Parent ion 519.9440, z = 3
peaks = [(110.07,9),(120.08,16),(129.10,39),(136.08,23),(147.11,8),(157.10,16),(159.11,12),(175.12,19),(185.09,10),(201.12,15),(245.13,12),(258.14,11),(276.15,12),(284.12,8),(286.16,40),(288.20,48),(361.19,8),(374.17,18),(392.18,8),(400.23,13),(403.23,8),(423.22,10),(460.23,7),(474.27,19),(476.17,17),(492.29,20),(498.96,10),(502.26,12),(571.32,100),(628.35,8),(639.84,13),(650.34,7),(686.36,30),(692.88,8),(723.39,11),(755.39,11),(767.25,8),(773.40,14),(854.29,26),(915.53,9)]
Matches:
  VEKETVSVDPADLR 99%
Formula: C66H112N18O25
Calculated monoisotopic mass: 1556.8046 Da
Error: +3.6 ppm
Matched intensity: 47%
Cleavages seen: 7 of 13
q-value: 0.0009
Organism: Acididesulfobacillus acetoxydans
Order not fixed by the main ion series: V1-S7
Peak labels: y1 at 175.12, y2 at 288.20, y3 at 403.23, y4 at 474.27, y5 at 571.32, y5^2 at 286.16, y6 at 686.36, b7 at 773.40, b7-18 at 755.39, a2 at 201.12, internal EK at 258.14, internal DPA at 284.12

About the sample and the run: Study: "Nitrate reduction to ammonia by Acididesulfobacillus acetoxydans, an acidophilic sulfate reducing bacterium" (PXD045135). In terms of species, the sample is from Acididesulfobacillus acetoxydans. Recorded for this sample: strain: DSM 29876; material: cells; medium: anoxic basal medium with glycerol and yeast extract; time: mid-exponential phase; treatment: sulfate as electron acceptor (20 mM sulfate). For digestion, trypsin was used. Fragmentation by HCD; spectra measured on Orbitrap Exploris 480.